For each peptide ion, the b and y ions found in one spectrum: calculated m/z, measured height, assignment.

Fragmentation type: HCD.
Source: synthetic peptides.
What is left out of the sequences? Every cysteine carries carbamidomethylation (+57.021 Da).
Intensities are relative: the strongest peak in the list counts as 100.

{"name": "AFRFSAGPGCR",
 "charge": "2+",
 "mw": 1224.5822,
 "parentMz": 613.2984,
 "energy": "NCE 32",
 "msms": [[175.119, 48, "y1+"], [219.113, 30, "b2+"], [375.214, 44, "b3+"], [417.716, 3, "b8++"], [446.227, 8, "b9++"], [489.224, 19, "y4+"], [504.246, 20, "y9++"], [522.282, 10, "b4+"], [526.243, 5, "b10++"], [546.245, 46, "y5+"], [577.780, 7, "y10++"], [609.314, 17, "b5+"], [617.282, 38, "y6+"], [680.352, 24, "b6+"], [704.314, 68, "y7+"], [737.373, 63, "b7+"], [851.383, 100, "y8+"], [891.447, 35, "b9+"], [1051.478, 21, "b10+"]]}

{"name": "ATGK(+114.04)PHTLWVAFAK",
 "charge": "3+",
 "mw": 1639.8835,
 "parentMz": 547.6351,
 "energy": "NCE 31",
 "msms": [[147.113, 22, "y1+"], [173.092, 32, "b2+"], [218.150, 20, "y2+"], [353.685, 2, "b6++"], [361.205, 2, "y6++"], [365.218, 14, "y3+"], [404.209, 2, "b7++"], [436.255, 22, "y4+"], [472.251, 7, "b4+"], [535.324, 20, "y5+"], [536.801, 15, "y9++"], [585.327, 71, "y10++"], [603.325, 6, "b10++"], [638.844, 2, "b11++"], [706.396, 26, "y11++"], [712.378, 4, "b12++"], [721.403, 36, "y6+"], [734.907, 100, "y12++"], [785.430, 40, "y13++"], [935.535, 24, "y8+"], [1072.594, 5, "y9+"], [1169.647, 44, "y10+"], [1205.643, 3, "b10+"]]}

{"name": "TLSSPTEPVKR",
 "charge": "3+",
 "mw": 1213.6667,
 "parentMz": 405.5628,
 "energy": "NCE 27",
 "msms": [[175.119, 5, "y1+"], [215.139, 14, "b2+"], [250.171, 5, "y4++"], [302.171, 1, "b3+"], [303.214, 2, "y2+"], [365.216, 2, "y6++"], [402.282, 1, "y3+"], [413.743, 100, "y7++"], [457.259, 15, "y8++"], [499.335, 28, "y4+"], [500.775, 31, "y9++"], [557.317, 2, "y10++"], [628.378, 10, "y5+"], [729.425, 14, "y6+"], [826.478, 18, "y7+"]]}

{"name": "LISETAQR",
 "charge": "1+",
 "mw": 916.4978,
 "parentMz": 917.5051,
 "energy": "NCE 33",
 "msms": [[175.119, 96, "y1+"], [227.175, 17, "b2+"], [303.178, 11, "y2+"], [314.207, 11, "b3+"], [374.215, 19, "y3+"], [443.250, 17, "b4+"], [475.262, 100, "y4+"]]}

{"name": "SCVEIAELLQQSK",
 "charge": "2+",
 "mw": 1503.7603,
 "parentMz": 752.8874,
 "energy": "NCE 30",
 "msms": [[147.113, 5, "y1+"], [234.145, 11, "y2+"], [248.070, 83, "b2+"], [347.138, 35, "b3+"], [362.203, 19, "y3+"], [476.181, 48, "b4+"], [490.262, 27, "y4+"], [589.265, 9, "b5+"], [603.346, 30, "y5+"], [660.302, 5, "b6+"], [716.430, 24, "y6+"], [789.345, 8, "b7+"], [845.473, 38, "y7+"], [902.429, 6, "b8+"], [916.510, 100, "y8+"], [1015.513, 2, "b9+"], [1029.594, 47, "y9+"], [1158.636, 58, "y10+"], [1257.705, 34, "y11+"]]}

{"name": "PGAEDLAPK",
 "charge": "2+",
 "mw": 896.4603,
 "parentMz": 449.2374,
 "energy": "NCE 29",
 "msms": [[147.113, 13, "y1+"], [155.081, 28, "b2+"], [226.119, 14, "b3+"], [244.166, 100, "y2+"], [315.203, 10, "y3+"], [355.161, 17, "b4+"], [428.287, 18, "y4+"], [470.188, 32, "b5+"], [543.314, 7, "y5+"], [583.272, 4, "b6+"], [654.309, 17, "b7+"], [672.356, 9, "y6+"], [743.393, 30, "y7+"], [800.415, 89, "y8+"]]}